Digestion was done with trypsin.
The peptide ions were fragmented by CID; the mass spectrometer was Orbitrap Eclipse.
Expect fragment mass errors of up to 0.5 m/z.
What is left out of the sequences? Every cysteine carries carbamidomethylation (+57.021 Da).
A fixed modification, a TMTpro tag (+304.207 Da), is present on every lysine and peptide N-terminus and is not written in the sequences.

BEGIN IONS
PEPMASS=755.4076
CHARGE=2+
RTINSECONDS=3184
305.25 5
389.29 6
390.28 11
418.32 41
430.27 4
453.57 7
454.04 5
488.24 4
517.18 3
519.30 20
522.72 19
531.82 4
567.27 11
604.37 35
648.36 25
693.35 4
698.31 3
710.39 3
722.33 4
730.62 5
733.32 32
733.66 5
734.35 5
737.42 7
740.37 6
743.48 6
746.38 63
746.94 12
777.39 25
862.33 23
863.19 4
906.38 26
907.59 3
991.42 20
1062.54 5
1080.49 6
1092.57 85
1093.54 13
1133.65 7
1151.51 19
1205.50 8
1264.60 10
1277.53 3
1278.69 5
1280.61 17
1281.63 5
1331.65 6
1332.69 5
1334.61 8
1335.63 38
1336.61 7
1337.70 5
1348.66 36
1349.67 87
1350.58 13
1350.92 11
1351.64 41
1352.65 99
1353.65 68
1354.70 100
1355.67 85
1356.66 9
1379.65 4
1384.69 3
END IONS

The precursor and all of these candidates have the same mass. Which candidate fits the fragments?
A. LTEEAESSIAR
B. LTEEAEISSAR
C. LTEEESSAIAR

C.

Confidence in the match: very strong
Peaks accounted for: 390.28 (a1), 418.32 (b1), 430.27 (y4), 517.18 (y5), 519.30 (b2), 604.37 (y6), 648.36 (b3), 733.32 (y7), 746.38 (p-H2O(2+)), 777.39 (b4), 862.33 (y8), 863.19 (y8 isotope), 906.38 (b5), 991.42 (y9), 1062.54 (b7-H2O), 1080.49 (b7), 1092.57 (y10), 1093.54 (y10 isotope), 1133.65 (b8-H2O), 1151.51 (b8), 1264.60 (b9), 1335.63 (b10), 1336.61 (b10 isotope)